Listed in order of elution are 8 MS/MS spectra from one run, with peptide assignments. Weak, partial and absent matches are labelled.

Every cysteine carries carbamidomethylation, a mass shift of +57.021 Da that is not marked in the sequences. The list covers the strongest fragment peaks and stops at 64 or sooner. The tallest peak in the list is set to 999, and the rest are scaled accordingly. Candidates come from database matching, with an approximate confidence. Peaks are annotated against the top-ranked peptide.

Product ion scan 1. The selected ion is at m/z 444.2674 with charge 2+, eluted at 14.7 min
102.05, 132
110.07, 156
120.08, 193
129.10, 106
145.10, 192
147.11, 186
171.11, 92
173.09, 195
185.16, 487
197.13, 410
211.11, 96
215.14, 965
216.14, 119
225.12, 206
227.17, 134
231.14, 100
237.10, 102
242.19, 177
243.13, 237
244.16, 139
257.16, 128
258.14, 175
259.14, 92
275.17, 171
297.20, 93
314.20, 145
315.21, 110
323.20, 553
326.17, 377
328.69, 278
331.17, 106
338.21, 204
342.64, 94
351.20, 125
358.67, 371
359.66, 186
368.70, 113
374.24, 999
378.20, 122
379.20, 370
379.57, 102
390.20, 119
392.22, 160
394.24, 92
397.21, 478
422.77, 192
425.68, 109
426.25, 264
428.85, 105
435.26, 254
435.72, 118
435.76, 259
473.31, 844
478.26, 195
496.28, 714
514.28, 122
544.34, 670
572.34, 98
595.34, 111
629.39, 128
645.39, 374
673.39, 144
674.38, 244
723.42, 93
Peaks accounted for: y3 = 374.24, a2 = 215.14, y4 = 473.31, b5-H2O = 496.28, y5 = 544.34, y6++ = 323.20, b4-H2O = 397.21, b3-H2O = 326.17, y6 = 645.39, b2 = 243.13, b2-H2O = 225.12, TA internal = 173.09, TA-CO internal = 145.10, y1 = 147.11, y2-NH3 = 258.14, y2 = 275.17, b5 = 514.28, b6-H2O = 595.34, y1-H2O = 129.10, AV internal = 171.11
Proposed peptide: ELTAVVQK
Confidence: 0.85
Not ruled out: another sequence or form (prob. 0.15)

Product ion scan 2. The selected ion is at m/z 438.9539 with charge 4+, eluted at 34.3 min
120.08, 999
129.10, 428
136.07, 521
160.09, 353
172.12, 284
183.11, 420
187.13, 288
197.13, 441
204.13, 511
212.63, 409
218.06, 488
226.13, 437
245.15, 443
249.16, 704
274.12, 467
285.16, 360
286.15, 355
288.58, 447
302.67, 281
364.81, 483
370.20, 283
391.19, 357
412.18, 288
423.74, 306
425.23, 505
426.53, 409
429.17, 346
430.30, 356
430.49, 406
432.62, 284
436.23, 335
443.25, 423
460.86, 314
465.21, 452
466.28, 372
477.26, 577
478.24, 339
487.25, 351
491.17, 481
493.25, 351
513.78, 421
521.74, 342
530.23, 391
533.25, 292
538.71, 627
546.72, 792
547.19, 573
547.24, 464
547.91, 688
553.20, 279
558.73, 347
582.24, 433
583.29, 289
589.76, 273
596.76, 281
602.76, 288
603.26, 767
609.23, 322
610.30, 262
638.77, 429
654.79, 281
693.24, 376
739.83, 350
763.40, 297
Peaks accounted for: a2 = 249.16, y4 = 477.26, immonium Y = 136.07, y10++ = 602.76
Proposed peptide: LYSNAYLNDLAGCIK and a calcium ion in place of two protons (+37.947 Da), position not fixed by the fragments
Confidence: 0.30
Not ruled out: another sequence or form (prob. 0.70)

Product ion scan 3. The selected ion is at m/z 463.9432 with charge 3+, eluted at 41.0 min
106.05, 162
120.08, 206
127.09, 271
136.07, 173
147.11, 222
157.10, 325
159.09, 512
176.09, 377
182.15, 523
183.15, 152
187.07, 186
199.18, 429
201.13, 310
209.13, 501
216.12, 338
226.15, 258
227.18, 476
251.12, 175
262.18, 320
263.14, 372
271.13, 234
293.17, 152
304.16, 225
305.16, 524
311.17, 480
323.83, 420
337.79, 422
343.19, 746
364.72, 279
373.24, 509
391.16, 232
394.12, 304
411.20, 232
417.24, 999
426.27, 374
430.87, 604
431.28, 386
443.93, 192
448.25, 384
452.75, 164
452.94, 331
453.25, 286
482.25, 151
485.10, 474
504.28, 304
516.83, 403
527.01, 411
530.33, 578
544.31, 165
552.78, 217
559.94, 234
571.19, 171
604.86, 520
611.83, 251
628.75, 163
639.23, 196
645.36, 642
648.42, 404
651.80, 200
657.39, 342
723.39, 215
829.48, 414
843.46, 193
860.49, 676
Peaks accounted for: y3 = 417.24, b7 = 860.49, y5 = 645.36, y4 = 530.33, b6++ = 373.24, y3++ = 209.13, b2 = 227.18, a2 = 199.18, y7 = 829.48, b5-NH3 = 657.39, b6-NH3++ = 364.72, y2 = 304.16, b7-NH3 = 843.46, immonium Y = 136.07, b4-NH3 = 544.31
Proposed peptide: LLYK[+43.0058]LADLIER
Confidence: 0.60
Not ruled out: [+43.0058]-LLYKLADLIER (prob. 0.30); another sequence or form (prob. 0.10)
Localization is not certain.

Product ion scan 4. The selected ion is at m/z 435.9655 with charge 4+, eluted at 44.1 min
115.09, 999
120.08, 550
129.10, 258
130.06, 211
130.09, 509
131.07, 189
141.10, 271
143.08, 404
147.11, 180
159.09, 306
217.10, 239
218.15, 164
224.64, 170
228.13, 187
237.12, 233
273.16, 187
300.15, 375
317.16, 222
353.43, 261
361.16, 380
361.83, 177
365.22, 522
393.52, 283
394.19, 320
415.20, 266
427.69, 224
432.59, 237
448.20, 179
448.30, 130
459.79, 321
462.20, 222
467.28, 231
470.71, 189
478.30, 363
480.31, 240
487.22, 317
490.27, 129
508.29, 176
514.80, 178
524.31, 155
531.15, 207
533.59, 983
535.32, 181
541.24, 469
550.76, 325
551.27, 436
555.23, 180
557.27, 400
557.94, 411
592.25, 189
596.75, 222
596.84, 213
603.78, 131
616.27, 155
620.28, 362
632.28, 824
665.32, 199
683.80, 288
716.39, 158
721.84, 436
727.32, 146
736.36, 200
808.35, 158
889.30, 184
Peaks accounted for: a2 = 115.09, immonium F = 120.08, y3 = 365.22, y1-NH3 = 130.09, y12++ = 721.84, b2 = 143.08, y4 = 478.30, immonium W = 159.09, y1-H2O = 129.10, AGV internal = 228.13, y5 = 535.32, y1 = 147.11, y2 = 218.15
Proposed peptide: AAGVNVEPFWPGLFAK with a potassium ion in place of a proton (+37.956 Da) (unlocalised)
Confidence: 0.40
Not ruled out: another sequence or form (prob. 0.60)

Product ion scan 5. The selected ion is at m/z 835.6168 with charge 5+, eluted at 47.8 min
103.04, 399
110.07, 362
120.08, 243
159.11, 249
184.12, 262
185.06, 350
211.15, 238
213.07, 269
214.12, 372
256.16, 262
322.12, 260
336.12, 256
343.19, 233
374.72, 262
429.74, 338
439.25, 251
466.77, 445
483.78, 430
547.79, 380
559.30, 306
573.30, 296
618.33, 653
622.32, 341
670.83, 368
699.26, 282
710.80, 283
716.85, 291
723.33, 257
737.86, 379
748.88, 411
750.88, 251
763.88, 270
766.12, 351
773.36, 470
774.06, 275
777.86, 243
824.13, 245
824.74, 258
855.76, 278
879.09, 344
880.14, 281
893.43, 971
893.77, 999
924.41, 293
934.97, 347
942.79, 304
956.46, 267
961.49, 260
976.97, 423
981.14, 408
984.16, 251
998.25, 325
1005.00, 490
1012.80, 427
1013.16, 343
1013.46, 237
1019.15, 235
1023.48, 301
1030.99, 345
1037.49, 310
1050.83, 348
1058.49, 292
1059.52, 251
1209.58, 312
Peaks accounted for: none made
Proposed peptide: none found

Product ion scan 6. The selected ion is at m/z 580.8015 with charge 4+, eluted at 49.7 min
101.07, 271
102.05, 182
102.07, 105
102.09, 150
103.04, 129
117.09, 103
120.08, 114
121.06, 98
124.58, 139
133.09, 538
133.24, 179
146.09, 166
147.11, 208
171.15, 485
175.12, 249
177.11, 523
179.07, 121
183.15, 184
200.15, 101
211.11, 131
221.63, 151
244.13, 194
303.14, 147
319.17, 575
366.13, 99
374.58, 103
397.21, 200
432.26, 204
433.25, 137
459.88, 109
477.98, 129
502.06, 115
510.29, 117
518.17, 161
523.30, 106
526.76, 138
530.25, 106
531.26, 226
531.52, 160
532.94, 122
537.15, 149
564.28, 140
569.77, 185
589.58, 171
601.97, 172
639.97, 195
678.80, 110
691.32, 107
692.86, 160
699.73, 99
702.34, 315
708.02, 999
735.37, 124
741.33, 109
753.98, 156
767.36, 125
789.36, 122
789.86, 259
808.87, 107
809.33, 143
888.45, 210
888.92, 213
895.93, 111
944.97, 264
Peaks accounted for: none made
Proposed peptide: no confident match

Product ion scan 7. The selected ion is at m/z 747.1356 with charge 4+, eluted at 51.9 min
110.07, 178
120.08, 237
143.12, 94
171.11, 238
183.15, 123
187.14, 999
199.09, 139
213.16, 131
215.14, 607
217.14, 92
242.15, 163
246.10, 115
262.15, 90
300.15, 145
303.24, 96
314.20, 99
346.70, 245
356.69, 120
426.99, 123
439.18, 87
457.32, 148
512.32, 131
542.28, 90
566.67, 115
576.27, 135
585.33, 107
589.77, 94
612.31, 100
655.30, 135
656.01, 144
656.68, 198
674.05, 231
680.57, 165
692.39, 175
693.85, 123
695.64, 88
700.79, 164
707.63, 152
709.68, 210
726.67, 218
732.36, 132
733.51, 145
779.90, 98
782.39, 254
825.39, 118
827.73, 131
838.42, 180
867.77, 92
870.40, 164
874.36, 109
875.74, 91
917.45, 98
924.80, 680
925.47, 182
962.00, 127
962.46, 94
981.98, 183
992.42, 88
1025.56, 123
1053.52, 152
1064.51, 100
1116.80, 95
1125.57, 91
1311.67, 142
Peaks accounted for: a2 = 187.14, b2 = 215.14, y6++ = 346.70, immonium F = 120.08, y6 = 692.39, b19-H2O++ = 1053.52, ADL internal = 300.15, y9 = 1025.56, PIFQV internal = 585.33, b3 = 314.20, y16++ = 917.45, y10++ = 589.77, y23+++ = 867.77
Proposed peptide: TIVAINKDPEAPIFQVADYGIVADLFK plus a calcium ion in place of two protons (+37.947 Da), site not determined
Confidence: 0.40
Not ruled out: another sequence or form (prob. 0.60)

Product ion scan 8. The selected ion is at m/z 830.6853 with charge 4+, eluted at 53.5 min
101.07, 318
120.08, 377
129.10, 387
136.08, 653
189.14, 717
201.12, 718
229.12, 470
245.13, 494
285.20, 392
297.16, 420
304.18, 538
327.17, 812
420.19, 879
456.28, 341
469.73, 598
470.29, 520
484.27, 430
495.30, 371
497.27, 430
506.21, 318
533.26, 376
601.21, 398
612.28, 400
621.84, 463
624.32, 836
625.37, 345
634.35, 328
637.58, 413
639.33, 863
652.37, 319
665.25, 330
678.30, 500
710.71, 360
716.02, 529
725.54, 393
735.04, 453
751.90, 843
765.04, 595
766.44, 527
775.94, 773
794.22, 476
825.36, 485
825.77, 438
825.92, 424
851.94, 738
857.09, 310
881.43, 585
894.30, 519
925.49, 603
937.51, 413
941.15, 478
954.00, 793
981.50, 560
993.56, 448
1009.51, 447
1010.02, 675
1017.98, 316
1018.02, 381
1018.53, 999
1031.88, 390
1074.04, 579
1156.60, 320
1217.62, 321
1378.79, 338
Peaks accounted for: y18++ 13C = 1018.53, YQQ internal = 420.19, y5 = 639.33, y13++ = 751.90, y10++ = 624.32, y17++ = 954.00, y15++ = 851.94, a2 = 201.12, y18-NH3++ 13C = 1010.02, immonium Y = 136.08, y16++ = 925.49, b2 = 229.12, b9 = 993.56, y18-NH3++ = 1009.51, prec-H2O++++ = 825.92, PAQ internal = 297.16, y18++ = 1018.02, immonium F = 120.08, immonium Q = 101.07
Proposed peptide: DLPAQLLELYQQGFSLAALHPFVQPTHER via the M+1 peak
Confidence: 0.75
Not ruled out: DLPAQLLELYQQ[+0.9840]GFSLAALHPFVQPTHER (prob. 0.05); another sequence or form (prob. 0.20)
Deamidation and a 13C precursor both add about 1 Da.

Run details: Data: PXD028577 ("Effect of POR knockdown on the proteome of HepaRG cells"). Sample species: Homo sapiens. Sample details: strain: HepaRG; material: differentiated HepaRG cells. The enzyme used for digestion was trypsin. Data acquired on 6550 iFunnel Q-TOF LC/MS.